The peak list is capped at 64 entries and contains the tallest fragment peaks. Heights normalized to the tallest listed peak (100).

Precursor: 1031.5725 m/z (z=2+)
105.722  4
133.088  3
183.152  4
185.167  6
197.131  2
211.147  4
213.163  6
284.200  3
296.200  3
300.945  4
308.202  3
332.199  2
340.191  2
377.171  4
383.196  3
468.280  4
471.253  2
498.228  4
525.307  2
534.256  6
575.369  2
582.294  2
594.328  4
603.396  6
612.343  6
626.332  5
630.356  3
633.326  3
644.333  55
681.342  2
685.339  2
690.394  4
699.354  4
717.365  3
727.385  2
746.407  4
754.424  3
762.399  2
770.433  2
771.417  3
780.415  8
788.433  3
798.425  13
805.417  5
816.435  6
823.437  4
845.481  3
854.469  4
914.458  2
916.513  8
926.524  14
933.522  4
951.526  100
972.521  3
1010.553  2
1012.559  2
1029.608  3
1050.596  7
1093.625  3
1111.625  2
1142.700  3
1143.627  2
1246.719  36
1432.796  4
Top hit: LVATTGSWPVVPPIPGIDDK
Chance of being right: 90%
Molecular formula: C96H152N22O28
Mass error: +7.7 ppm
Explained intensity: 71%
Bonds covered: 9 of 19
Observed mass: 2061.130 Da
Order taken from the database: L1-V2, T4-S7, P9-V10, P13-I14, P15-I17, D18-K20
Fragment matches:
105.722  4 n/a
133.088  3 n/a
183.152  4 PI-CO internal
185.167  6 a(2)
197.131  2 PV internal
211.147  4 PI internal
213.163  6 b(2)
284.200  3 b(3)
296.200  3 PVV internal
300.945  4 n/a
308.202  3 PPI internal
332.199  2 n/a
340.191  2 n/a
377.171  4 y(3)
383.196  3 PGID internal
468.280  4 n/a
471.253  2 n/a
498.228  4 PGIDD internal
525.307  2 b(6)-H2O
534.256  6 n/a
575.369  2 n/a
582.294  2 n/a
594.328  4 n/a
603.396  6 PVVPPI internal
612.343  6 b(7)-H2O
626.332  5 n/a
630.356  3 b(7)
633.326  3 n/a
644.333  55 y(6)
681.342  2 n/a
685.339  2 n/a
690.394  4 n/a
699.354  4 n/a
717.365  3 n/a
727.385  2 n/a
746.407  4 n/a
754.424  3 n/a
762.399  2 n/a
770.433  2 n/a
771.417  3 n/a
780.415  8 y(15)-NH3^2
788.433  3 n/a
798.425  13 b(8)-H2O
805.417  5 n/a
816.435  6 b(8)
823.437  4 n/a
845.481  3 n/a
854.469  4 y(8)
914.458  2 n/a
916.513  8 n/a
926.524  14 n/a
933.522  4 y(9)-H2O
951.526  100 y(9)
972.521  3 n/a
1010.553  2 n/a
1012.559  2 b(10)
1029.608  3 n/a
1050.596  7 y(10)
1093.625  3 b(11)-H2O
1111.625  2 b(11)
1142.700  3 n/a
1143.627  2 n/a
1246.719  36 y(12)
1432.796  4 y(13)

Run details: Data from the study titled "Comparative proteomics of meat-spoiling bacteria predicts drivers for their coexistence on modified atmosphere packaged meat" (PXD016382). Enzymatic digestion was performed using trypsin. MS2 spectra: HCD, acquired on Q Exactive HF-X.